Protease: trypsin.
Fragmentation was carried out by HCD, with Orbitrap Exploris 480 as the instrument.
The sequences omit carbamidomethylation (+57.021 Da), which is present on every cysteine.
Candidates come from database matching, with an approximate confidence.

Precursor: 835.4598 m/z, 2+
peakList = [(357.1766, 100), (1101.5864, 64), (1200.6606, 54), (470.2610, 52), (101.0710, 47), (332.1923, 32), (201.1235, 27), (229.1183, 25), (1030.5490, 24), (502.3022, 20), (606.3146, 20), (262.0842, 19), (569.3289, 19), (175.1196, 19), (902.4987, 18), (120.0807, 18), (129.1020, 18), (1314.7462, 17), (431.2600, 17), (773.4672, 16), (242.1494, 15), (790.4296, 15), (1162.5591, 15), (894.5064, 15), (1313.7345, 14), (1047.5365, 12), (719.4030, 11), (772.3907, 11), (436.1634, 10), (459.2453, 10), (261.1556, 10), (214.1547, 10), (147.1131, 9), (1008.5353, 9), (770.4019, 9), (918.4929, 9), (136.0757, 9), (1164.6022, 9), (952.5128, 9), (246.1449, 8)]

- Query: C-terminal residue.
  Lysine [K].

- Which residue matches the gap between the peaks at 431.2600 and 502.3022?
  It works out to 71.0422, which fits alanine (A) (residue mass 71.0371).

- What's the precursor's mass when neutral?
  From (m/z − 1.00728) × 2 we get 1668.905 Da.

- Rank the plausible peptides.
  DLQIVAQESAIAVANK [very strong]

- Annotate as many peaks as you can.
  y_1 147.1131, y_2 261.1556, y_3 332.1923, y_4 431.2600, y_5 502.3022, y_9 902.4987, y_10 1030.5490, y_11 1101.5864, y_12 1200.6606, y_13 1313.7345, b_2 229.1183, b_3 357.1766, b_4 470.2610, b_5 569.3289, y_1-H2O 129.1020, a_2 201.1235, internal LQ-CO 214.1547, internal LQ 242.1494, imm Q 101.0710, y_13+i 1314.7462

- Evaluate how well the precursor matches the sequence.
  Calculated m/z: 835.4596; error: +0.2 ppm.